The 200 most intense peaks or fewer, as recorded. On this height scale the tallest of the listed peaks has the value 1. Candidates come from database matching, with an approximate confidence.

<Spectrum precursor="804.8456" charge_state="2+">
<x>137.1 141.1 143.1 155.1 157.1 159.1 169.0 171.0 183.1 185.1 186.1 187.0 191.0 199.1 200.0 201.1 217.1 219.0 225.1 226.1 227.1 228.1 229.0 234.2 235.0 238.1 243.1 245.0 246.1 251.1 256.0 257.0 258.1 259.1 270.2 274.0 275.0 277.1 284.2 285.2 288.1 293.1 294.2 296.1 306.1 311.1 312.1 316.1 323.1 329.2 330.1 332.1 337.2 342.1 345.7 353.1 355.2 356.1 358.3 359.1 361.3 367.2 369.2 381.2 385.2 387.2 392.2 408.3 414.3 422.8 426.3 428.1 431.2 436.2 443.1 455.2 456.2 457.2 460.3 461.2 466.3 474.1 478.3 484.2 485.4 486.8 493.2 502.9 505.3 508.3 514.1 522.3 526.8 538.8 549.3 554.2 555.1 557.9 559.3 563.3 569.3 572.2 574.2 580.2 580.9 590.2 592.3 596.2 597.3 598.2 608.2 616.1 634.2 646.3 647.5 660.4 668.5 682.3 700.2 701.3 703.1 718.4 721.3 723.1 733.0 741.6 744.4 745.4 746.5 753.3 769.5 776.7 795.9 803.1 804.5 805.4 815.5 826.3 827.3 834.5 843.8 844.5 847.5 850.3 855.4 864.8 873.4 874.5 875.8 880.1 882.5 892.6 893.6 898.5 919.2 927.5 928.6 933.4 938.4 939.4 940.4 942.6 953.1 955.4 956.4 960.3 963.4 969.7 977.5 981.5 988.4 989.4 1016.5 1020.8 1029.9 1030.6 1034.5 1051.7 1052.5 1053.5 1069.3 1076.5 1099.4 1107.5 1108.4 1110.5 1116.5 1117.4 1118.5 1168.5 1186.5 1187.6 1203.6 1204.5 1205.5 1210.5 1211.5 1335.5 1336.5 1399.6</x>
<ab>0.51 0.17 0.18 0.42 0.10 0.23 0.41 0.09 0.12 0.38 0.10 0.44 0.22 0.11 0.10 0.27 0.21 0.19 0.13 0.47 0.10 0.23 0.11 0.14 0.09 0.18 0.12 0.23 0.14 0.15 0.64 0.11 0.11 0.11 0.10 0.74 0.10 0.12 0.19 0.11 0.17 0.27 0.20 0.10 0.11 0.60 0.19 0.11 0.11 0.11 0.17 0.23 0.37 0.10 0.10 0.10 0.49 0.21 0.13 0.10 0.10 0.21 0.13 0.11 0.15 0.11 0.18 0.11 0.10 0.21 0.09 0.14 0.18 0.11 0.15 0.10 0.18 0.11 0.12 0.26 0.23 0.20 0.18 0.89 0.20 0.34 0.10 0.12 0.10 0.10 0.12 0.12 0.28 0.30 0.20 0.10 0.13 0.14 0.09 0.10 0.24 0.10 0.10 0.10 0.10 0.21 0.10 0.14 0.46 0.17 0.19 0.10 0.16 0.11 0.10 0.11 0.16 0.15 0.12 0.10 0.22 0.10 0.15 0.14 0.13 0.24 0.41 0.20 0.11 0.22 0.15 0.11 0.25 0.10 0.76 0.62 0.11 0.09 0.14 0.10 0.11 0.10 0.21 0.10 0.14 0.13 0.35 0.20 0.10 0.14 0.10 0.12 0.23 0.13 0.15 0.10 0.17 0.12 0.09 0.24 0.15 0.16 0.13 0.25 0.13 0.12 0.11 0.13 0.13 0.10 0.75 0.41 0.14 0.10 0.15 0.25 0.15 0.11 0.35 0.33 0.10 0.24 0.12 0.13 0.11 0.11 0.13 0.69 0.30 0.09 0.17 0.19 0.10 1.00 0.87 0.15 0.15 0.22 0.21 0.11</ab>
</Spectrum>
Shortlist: {"EGSMSEDEFIEEAK[Label:13C(6)15N(2)]": "99%"}
Theoretical neutral mass: 1607.6752 Da
Precursor error: +0.9 ppm
Species: Homo sapiens
Neutral mass: 1607.677 Da
Order not shown by the fragments: E1-G2
Peak identities:
155.1,y1
226.1,y2
355.2,y3
484.2,y4
597.3,y5
744.4,y6
873.4,y7
988.4,y8
1117.4,y9
1204.5,y10
1335.5,y11
187.0,b2
274.0,b3
137.1,y1-H2O
337.2,y3-H2O
169.0,b2-H2O
256.0,b3-H2O
474.1,b5-H2O
159.1,a2
795.9,prec-H2O(2+)
485.4,y4 isotope
598.2,y5 isotope
745.4,y6 isotope
874.5,y7 isotope
989.4,y8 isotope
1118.5,y9 isotope
1205.5,y10 isotope
1336.5,y11 isotope

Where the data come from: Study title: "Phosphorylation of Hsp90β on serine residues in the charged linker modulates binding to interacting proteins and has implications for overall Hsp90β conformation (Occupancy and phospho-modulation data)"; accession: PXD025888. Sample: Homo sapiens. For these measurements the instrument was Orbitrap Fusion. Expect fragment mass errors of up to 0.5 m/z.